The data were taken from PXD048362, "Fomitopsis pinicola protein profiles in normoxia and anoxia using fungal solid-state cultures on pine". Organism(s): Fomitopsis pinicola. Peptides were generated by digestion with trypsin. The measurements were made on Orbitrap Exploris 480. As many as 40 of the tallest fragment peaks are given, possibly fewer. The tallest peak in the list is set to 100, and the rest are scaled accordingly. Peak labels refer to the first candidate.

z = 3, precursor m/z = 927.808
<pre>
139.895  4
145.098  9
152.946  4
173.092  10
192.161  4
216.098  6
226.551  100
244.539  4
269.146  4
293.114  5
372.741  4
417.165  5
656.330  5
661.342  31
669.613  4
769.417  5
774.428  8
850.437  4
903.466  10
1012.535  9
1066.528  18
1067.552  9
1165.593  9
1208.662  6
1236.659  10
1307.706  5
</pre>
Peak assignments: 661.34 y6+ | 774.43 y7+ +L | 903.47 y8+ +E | 1066.53 y9+ +Y | 1165.59 y10+ +V | 216.10 b2+ +TN | 656.33 b7-NH3+ | 769.42 b8-NH3+
Candidate peptides:
1) TNSGTLVINDTTSQLAVYELPFGGQR (very likely)
PTMs: none; Chemical formula: C121H193N33O42; Explained intensity: 32%